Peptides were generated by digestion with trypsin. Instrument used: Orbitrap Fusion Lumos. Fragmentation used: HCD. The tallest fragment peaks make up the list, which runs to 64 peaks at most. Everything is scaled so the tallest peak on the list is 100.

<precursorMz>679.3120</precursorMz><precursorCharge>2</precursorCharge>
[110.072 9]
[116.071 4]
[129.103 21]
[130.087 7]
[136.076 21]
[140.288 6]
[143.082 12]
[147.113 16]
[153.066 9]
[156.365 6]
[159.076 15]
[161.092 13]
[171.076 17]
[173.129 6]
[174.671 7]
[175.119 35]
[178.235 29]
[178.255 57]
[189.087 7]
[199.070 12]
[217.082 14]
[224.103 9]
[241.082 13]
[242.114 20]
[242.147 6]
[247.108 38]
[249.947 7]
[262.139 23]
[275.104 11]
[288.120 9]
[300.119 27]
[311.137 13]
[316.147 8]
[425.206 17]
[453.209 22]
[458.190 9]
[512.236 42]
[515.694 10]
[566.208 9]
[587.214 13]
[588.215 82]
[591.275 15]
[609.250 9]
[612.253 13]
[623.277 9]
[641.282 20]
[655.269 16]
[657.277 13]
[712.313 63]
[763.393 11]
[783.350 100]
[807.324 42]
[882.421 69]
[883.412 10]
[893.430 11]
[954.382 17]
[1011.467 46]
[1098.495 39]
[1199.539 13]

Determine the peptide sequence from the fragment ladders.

Since the precursor at m/z 679.3120 has charge 2+, its neutral mass is 1356.609 Da.

y series (read from the C-terminus; start 19.018, water plus a proton):
y1 147.113: +128.095 = K
y2 262.139: +115.026 = D
y3 425.206: +163.067 = Y
y4 512.236: +87.030 = S
y5 641.282: +129.046 = E
y6 712.313: +71.031 = A
y7 783.350: +71.037 = A
y8 882.421: +99.071 = V
y9 1011.467: +129.046 = E
y10 1098.495: +87.028 = S
y11 1199.539: +101.044 = T
Remainder from the last y ion to MH+: 158.08 = possibly A + S, or G + T (order not shown)

What the steps support is [gap 158.08]TSEVAAESYDK; they leave the rest open.

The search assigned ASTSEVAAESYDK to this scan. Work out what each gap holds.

- AS: calculated 158.069, observed 158.08
Whole peptide: calculated 1356.605 Da, measured 1356.609.

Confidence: 99%
Interpreted peaks: 129.10 (y1-18), 130.09 (y1-17), 136.08 (immonium Y), 143.08 (AA internal), 147.11 (y1), 159.08 (b2), 161.09 (ST-28 internal), 171.08 (ST-18 internal), 189.09 (ST internal), 199.07 (SE-18 internal), 217.08 (SE internal), 242.11 (b3-18), 262.14 (y2), 288.12 (AES internal), 425.21 (y3), 458.19 (b5-18), 512.24 (y4), 591.28 (y11-18^2), 623.28 (y5-18), 641.28 (y5), 712.31 (y6), 783.35 (y7), 882.42 (y8), 1011.47 (y9), 1098.50 (y10), 1199.54 (y11)